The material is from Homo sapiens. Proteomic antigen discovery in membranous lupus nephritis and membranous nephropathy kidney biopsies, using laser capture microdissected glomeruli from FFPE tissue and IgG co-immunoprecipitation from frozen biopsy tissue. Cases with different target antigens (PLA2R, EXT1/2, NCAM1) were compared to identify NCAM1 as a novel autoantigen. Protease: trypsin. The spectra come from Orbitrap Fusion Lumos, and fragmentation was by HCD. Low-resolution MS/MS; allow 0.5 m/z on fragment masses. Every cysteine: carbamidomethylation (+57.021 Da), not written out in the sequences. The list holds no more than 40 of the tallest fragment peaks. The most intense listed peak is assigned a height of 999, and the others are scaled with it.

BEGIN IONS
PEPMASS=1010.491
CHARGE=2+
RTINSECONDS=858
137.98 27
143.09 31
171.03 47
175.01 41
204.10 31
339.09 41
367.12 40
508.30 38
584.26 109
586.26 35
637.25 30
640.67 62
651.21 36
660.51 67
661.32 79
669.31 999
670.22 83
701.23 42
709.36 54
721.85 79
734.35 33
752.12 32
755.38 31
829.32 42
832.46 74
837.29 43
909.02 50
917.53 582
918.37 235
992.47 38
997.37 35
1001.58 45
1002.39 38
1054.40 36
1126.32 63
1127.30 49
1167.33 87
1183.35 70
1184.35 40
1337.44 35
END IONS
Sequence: GEP(ox)GPVGVQGP(ox)P(ox)GPAGEEGKR (0.20); or GEP(ox)GPVGVQGPP(ox)GP(ox)AGEEGKR (0.20)
Precursor neutral mass: 2018.967 Da
Assigned peaks for the leading candidate: y1 = 175.01, y11 = 1126.32, y12 = 1183.35, y15++ = 734.35, y17++ = 832.46, y19++ = 917.53, b8 = 709.36, b9 = 837.29, b4-H2O = 339.09, precursor-H2O++ = 1001.58, y11 M+1 = 1127.30, y12 M+1 = 1184.35